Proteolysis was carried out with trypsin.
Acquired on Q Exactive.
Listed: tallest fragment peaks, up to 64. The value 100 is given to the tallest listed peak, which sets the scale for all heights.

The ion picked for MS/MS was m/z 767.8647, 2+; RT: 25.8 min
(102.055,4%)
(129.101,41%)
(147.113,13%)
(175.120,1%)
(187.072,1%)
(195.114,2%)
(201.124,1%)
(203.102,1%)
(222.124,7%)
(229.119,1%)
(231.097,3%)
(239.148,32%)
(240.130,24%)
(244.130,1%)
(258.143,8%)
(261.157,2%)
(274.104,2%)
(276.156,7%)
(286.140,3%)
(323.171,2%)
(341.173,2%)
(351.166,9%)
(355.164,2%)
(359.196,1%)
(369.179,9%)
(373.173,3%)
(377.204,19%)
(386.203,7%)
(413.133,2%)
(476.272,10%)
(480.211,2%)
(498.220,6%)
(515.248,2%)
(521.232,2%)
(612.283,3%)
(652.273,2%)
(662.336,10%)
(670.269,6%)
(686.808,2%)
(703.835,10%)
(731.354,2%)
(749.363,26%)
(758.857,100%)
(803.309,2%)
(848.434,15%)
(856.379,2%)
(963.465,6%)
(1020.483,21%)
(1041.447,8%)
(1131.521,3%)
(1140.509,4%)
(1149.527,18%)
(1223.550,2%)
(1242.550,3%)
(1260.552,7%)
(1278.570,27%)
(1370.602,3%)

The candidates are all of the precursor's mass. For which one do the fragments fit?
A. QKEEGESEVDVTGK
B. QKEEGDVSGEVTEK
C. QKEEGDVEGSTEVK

Candidate B, QKEEGDVSGEVTEK. For the b and y ions, the match counts are 8 for A, 14 for B and 11 for C.

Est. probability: 99%
Interpreted peaks: 102.055 [Imm-E], 129.101 [y(1)-H2O], 147.113 [y(1)], 187.072 [internal EG], 201.124 [internal VT], 203.102 [internal TE-CO], 229.119 [internal EV], 231.097 [internal TE], 239.148 [b(2)-H2O], 244.130 [internal VSG], 258.143 [y(2)-H2O], 274.104 [internal SGE], 276.156 [y(2)], 286.140 [internal GEV], 359.196 [y(3)-H2O], 369.179 [b(3)-NH3], 373.173 [internal VSGE], 377.204 [y(3)], 386.203 [b(3)], 476.272 [y(4)], 498.220 [b(4)-NH3], 515.248 [b(4)], 521.232 [b(10)-H2O^2+], 662.336 [y(6)], 670.269 [b(6)-NH3], 703.835 [y(13)^2+], 731.354 [y(7)-H2O], 749.363 [y(7)], 758.857 [precursor-H2O^2+], 848.434 [y(8)], 963.465 [y(9)], 1020.483 [y(10)], 1041.447 [b(10)-H2O], 1131.521 [y(11)-H2O], 1140.509 [b(11)-H2O], 1149.527 [y(11)], 1242.550 [b(12)-NH3], 1260.552 [y(12)-H2O], 1278.570 [y(12)], 1370.602 [b(13)-H2O]